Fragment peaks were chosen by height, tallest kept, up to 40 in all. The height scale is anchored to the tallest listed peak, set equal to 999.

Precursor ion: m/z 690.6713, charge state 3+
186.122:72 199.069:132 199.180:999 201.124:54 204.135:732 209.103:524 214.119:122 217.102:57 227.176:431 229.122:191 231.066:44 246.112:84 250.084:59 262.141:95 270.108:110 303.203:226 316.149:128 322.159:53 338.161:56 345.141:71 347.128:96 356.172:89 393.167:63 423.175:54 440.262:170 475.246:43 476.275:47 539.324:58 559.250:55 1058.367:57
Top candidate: HAFMGVASVESASGEAVHVGK
Estimated confidence: 0.90
Calculated mass: 2069.0000 Da; Precursor mass error: -3.8 ppm; Share of listed intensity explained: 41%; Backbone bonds with an ion: 6 of 20; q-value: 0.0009; Protein's organism: Felis catus; Precursor neutral mass: 2068.992 Da
Annotated peaks: 204.135 -> y2 | 209.103 -> b2 | 303.203 -> y3 | 440.262 -> y4 | 316.149 -> int. SVE | 356.172 -> b3 | 345.141 -> int. ASGE | 338.161 -> b3-18 | 322.159 -> b6(2+)

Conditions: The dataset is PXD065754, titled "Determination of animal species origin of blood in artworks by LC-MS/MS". The sample: extract: tryptic peptide digest. The enzyme used for digestion was trypsin. Source instrument: timsTOF HT.